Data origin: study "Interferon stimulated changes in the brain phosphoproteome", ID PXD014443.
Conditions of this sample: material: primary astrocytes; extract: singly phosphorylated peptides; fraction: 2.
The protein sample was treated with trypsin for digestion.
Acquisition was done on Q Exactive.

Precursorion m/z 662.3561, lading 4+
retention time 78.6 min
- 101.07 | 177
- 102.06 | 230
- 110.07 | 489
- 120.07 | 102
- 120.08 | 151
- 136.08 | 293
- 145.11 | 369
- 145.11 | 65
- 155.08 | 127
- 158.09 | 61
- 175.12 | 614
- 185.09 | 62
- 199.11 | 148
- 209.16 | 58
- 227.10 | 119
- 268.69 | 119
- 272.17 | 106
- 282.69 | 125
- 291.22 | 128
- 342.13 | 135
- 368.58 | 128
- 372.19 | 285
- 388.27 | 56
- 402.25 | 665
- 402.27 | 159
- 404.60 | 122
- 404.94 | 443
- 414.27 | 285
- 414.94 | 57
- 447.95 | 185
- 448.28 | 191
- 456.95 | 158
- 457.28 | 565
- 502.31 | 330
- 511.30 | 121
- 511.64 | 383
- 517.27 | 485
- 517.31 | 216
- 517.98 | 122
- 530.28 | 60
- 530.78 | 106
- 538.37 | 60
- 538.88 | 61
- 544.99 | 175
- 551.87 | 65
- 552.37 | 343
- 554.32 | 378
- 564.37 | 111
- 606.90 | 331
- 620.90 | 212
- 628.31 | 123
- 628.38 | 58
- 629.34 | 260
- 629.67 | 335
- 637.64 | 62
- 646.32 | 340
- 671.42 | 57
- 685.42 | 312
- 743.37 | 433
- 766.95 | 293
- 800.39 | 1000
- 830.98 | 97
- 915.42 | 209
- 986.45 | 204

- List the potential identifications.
  [iTRAQ4plex]-K[iTRAQ4plex]FPGIK[iTRAQ4plex]HEYQAN[Deamidated]GPEDLNR
Match confidence: 0.99
Competing matches: none

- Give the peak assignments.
  imm Q (101.07), imm E (102.06), imm H (110.07), imm F (120.08), imm Y (136.08), tag ion (145.11), internal PG (155.08), y1-NH3 (158.09), y1 (175.12), internal PE-CO (199.11), b1++ (209.16), internal PE (227.10), b2++ (282.69), internal PED (342.13), b6+++ (368.58), y6++ (372.19), y3 (402.25), b7+++ (414.27), b8+++ (457.28), b9+++ (511.64), y4 (517.27), b6++ (552.37), b10+++ (554.32), b2 (564.37), b7++ (620.90), y5-H2O (628.31), y5 (646.32), b8++ (685.42), y6 (743.37), b9++ (766.95), y7 (800.39), b10++ (830.98), y8 (915.42), y9 (986.45)

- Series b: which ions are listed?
  b1, b2, b6, b7, b8, b9 and b10.

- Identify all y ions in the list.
  y1, y3, y4, y5, y6, y7, y8 and y9.

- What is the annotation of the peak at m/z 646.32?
  That peak, m/z 646.32, is y5: the last 5 residues (EDLNR), charge 1+.

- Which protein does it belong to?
  Destrin (Dstn, Q9R0P5), residues 127 to 145.